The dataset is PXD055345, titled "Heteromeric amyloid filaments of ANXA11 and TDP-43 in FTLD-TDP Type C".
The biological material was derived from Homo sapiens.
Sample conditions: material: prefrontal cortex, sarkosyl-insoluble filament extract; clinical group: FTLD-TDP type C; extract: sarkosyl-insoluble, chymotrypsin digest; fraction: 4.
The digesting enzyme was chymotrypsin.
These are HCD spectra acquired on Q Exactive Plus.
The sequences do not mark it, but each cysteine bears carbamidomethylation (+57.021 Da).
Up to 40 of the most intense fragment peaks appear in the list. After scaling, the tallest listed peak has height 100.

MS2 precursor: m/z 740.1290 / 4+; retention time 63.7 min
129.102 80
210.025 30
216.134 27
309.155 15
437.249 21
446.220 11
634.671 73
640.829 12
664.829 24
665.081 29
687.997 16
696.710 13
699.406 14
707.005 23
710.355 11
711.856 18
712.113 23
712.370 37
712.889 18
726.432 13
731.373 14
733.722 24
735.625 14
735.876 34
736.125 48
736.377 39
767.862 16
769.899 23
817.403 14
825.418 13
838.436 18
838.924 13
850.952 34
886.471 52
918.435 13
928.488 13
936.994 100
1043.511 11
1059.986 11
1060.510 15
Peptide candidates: {"NVRDIKIGPECHDVQPPEGRSRDGLL": "90%"}
Monoisotopic mass: 2956.4937 Da
Mass error: -2.3 ppm
Bond coverage: 9 of 25
Protein match: Pleckstrin homology domain-containing family B member 1 (PLEKHB1, Q9UF11)
Protein positions: 71-96
Organism: Homo sapiens
Order not fixed by the main ion series: N1-K6, P9-E10, Q15-E18, G19-L26
Fragment annotation:
- y8²⁺, 437.249
- y18³⁺, 687.997
- y19³⁺, 707.005
- b12²⁺, 710.355
- b6, 726.432
- parent-H2O⁴⁺, 735.625
- parent-NH3⁴⁺, 735.876
- parent-NH3⁴⁺ 13C, 736.125
- parent-NH3⁴⁺ 13C2, 736.377
- b13²⁺, 767.862
- y14²⁺, 769.899
- b14²⁺, 817.403
- y15²⁺, 838.436
- y16²⁺, 918.435
- y19²⁺, 1059.986